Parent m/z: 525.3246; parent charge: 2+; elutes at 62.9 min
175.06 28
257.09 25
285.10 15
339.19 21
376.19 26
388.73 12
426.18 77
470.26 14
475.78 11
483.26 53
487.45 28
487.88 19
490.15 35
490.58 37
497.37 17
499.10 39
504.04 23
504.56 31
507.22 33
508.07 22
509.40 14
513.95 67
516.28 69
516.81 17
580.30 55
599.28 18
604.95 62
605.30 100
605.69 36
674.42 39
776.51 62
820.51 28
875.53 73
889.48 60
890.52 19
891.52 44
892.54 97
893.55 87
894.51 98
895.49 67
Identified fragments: y1 +R at 175.06; y4 +PVV at 470.26; y6 +GF at 674.42; b1 +(tmtpro)-A at 376.19; b3 +GF at 580.30; b5 +PV at 776.51; b6 +V at 875.53; y2-17 at 257.09; precursor-18^2+ at 516.28
Best hit: (tmtpro)-AGFPVVR, 0.95
PTMs: a TMTpro tag on the N-terminus; Molecular formula: C43[13C]7H81N11[15N]2O11; Calculated monoisotopic mass: 1048.6354 Da; Precursor mass error: -0.7 ppm; Matched intensity: 23%; Bonds covered: 4 of 6; Protein: N-acetyltransferase domain-containing protein (KY5_8120c, A0A291QNG0); Location: 281-287; Organism: Streptomyces formicae; Measured neutral mass: 1048.635 Da; Residues whose order the peaks leave open: G2-F3, P4-V5

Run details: Organism: Streptomyces formicae. Sample conditions: material: whole-cell biomass; medium: SFM agar; time: 5 days growth. The proteins were cleaved with trypsin. Instrument: Orbitrap Eclipse; fragmentation: CID. The fragment scans are low resolution (about ±0.5 m/z).